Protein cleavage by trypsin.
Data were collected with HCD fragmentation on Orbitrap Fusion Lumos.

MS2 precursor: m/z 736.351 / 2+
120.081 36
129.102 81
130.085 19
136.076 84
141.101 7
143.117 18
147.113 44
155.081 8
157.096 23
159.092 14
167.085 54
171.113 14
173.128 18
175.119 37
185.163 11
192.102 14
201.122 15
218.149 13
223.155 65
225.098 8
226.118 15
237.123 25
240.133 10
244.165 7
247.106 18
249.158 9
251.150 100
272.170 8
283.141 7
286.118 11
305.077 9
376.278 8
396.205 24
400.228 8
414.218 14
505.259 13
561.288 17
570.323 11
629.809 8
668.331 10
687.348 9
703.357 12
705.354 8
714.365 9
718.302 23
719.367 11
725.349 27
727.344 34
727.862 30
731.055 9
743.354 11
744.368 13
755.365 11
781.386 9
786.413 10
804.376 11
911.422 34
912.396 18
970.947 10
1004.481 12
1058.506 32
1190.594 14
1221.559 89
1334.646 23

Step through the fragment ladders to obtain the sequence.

For precursor m/z 736.351 and charge 2+: neutral mass 1470.687 Da.

y fragments, read from the C-terminus, starting with one water and one proton (19.018):
y1 147.113: +128.095 = K
y2 218.149: +71.036 = A
y(n) 505.259: +287.110 = a gap (could be T + W, in either order)
y(n) 668.331: +163.072 = Y
y(n) 725.349: +57.018 = G
y(n) 911.422: +186.073 = W
y(n) 1058.506: +147.084 = F
y(n) 1221.559: +163.053 = Y
y(n) 1334.646: +113.087 = L/I
Gap between the last y ion and the whole peptide (MH+): 137.05 = H

Beginning at a proton (1.007), read the b ions from the N-terminus:
b2 251.150: +250.143 = a gap (could be H + L/I, in either order)
b3 414.218: +163.068 = Y
b4 561.288: +147.070 = F
b6 804.376: +243.088 = a gap (could be D + Q, or E + N, or G + W, in either order)

So far the sequence reads HLYFWGY[gap 287.110]AK, with masses in place of the unread parts. L = Leu or Ile.

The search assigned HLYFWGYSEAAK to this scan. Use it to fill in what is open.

Gap 287.110 -> SEA (287.112)
Its calculated mass is 1470.693 Da, and the precursor gives 1470.687.

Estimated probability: 99%
Peaks accounted for:
mz,ion
251.150,b2+
1221.559,y10+
136.076,Imm-Y
129.102,y1-H2O+
223.155,a2+
147.113,y1+
120.081,Imm-F
911.422,y8+
727.344,precursor-H2O++
1058.506,y9+
725.349,y7+
396.205,b3-H2O+
1334.646,y11+
130.085,y1-NH3+
561.288,b4+
201.122,y2-NH3+
414.218,b3+
159.092,Imm-W
218.149,y2+
505.259,y5+
804.376,b6+
668.331,y6+